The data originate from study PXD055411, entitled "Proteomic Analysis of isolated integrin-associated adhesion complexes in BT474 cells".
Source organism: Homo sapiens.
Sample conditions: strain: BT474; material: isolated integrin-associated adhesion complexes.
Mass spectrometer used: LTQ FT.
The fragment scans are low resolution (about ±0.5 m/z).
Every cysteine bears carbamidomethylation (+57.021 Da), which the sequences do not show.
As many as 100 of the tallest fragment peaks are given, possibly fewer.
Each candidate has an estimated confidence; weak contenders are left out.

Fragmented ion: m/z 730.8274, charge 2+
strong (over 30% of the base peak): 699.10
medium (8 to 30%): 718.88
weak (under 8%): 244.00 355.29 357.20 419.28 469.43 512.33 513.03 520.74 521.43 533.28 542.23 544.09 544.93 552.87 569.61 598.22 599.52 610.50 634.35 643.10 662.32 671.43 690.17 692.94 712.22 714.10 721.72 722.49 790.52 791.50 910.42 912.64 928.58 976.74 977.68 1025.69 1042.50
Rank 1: (+42.01)-AQDQGEKENPM(+15.99)R
Confidence in the match: likely, 70%
Alternative assignments: (+42.01)-AQDQGEKENP(+15.99)MR (unlikely, 25%)
Localization is not certain.
From protein: Large ribosomal subunit protein uL5 (RPL11, P62913); Neutral mass: 1459.640 Da
Annotated peaks under the best match: y3+ (419.28), y4+ (533.28), y5+ (662.32), y6+ (790.52), y9++ (552.87), b8+ (928.58), b9+ (1042.50), y6+ iso1 (791.50)